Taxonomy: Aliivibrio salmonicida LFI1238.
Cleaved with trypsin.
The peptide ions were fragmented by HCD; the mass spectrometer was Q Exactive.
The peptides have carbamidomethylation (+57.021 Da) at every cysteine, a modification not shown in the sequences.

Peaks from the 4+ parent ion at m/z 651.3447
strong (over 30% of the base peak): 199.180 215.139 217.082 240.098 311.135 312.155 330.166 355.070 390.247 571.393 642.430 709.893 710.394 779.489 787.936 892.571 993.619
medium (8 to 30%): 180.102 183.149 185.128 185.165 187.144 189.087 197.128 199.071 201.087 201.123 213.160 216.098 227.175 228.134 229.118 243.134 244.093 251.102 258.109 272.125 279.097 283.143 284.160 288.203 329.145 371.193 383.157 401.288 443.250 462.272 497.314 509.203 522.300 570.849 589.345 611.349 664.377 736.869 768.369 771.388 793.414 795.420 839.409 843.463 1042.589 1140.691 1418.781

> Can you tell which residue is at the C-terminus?
It is arginine (R).

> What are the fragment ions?
y2 +LR 288.203; y3 +L 401.288; y5 +GL 571.393; y6 +A 642.430; y7 +H 779.489; y7²⁺ 390.247; y8 +I 892.571; y9 +T 993.619; y9²⁺ 497.314; y10 +F 1140.691; y10²⁺ 570.849; y12 +DY 1418.781; y12²⁺ 709.893; y14²⁺ +GV 787.936; b2 +DT 217.082; b3 +L 330.166; b4 +I 443.250; b7 +EQA 771.388; b2-H2O 199.071; b3-H2O 312.155; a2 189.087; internal TL-CO 187.144; internal TL-H2O 197.128; internal LI-CO 199.180; internal AE 201.087; internal TL 215.139; internal LI 227.175; internal EQ-H2O 240.098; internal IE 243.134; internal DY-CO 251.102; internal EQ 258.109; internal GVD 272.125; internal DY 279.097; internal EQA-H2O 311.135; internal EQA 329.145; internal IEQ 371.193; y12²⁺+i 710.394

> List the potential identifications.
{"DTLIEQAEQGVDYFTIHAGLLLR": "very high, 99%"}

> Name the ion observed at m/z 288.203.
Assignment for m/z 288.203: y2, i.e. the last 2 residues (LR), charge 1+.